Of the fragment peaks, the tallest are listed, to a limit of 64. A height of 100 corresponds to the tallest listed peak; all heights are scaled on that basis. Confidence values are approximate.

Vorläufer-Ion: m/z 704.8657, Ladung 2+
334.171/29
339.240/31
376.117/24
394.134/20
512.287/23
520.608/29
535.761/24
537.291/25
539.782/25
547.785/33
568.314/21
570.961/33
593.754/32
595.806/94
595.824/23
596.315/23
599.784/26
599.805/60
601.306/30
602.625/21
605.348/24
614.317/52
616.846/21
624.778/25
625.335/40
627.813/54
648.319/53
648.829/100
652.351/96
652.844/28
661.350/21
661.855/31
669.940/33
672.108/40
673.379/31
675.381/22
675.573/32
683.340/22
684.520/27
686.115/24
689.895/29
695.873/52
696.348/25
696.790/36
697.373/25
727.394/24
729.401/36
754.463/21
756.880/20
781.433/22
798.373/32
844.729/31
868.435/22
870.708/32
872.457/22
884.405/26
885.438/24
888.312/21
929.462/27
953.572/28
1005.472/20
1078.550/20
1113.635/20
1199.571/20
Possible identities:
  LPKSVSDYDGKLS | 90%
Molecular formula: C62H101N15O22; Error: -5.5 ppm; Intensity explained: 28%; Protein match: Protein disulfide-isomerase (P4hb, P09103); Location: 263-275; Protein's organism: Mus musculus; Observed mass: 1407.717 Da
Peak labels: y8 = 884.41, y10++ = 535.76, y11++ = 599.81, y12++ = 648.32, b3 = 339.24, b7 = 727.39, b9 = 1005.47, b11++ = 595.81, b12++ = 652.35, b8-H2O = 872.46, precursor-H2O++ = 695.87, precursor-NH3++ = 696.35, internal PKSVSD = 614.32

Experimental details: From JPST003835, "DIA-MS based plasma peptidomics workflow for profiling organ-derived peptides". The sample was taken from Mus musculus. Recorded for this sample: material: liver; extract: endogenous peptide extract. No protease step here; the peptides were measured undigested. MS/MS acquired on timsTOF HT.